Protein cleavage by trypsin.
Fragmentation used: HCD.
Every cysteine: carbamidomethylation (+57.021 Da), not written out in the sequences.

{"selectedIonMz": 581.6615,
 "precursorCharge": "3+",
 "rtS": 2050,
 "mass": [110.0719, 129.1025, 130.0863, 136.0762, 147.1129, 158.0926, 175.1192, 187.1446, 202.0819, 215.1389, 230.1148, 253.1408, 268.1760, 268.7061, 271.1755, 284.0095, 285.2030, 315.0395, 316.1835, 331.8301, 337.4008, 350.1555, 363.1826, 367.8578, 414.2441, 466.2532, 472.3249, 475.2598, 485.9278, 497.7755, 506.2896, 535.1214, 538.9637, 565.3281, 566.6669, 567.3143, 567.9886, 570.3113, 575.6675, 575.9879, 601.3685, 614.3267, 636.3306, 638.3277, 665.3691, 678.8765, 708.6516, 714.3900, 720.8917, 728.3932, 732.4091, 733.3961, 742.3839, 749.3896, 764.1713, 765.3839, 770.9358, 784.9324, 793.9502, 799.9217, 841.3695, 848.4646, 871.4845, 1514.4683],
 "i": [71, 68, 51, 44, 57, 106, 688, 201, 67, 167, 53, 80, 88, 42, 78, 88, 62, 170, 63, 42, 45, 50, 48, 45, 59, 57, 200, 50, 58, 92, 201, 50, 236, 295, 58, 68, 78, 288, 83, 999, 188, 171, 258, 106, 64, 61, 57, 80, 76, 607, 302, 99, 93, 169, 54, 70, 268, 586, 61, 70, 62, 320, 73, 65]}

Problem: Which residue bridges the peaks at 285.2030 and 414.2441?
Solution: The distance between the peaks is 129.0411, which fits the residue mass of glutamate (E), 129.0426.

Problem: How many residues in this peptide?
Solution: 14 amino acid residues.

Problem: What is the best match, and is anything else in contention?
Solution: KREAEQLRMELAIR
Match confidence: high

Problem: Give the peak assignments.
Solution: 158.0926 is y1-NH3, 175.1192 is y1, 268.1760 is b2-NH3, 271.1755 is y2-NH3, 285.2030 is b2, 363.1826 is b6-NH3²⁺, 414.2441 is b3, 472.3249 is y4, 497.7755 is b8-NH3²⁺, 506.2896 is b8²⁺, 538.9637 is y13³⁺, 565.3281 is y9²⁺, 575.9879 is p-NH3³⁺, 601.3685 is y5, 614.3267 is b5, 636.3306 is b10²⁺, 665.3691 is y11²⁺, 714.3900 is a6, 720.8917 is y12-H2O²⁺, 728.3932 is b12²⁺, 732.4091 is y6, 742.3839 is b6, 784.9324 is b13²⁺, 871.4845 is y7-NH3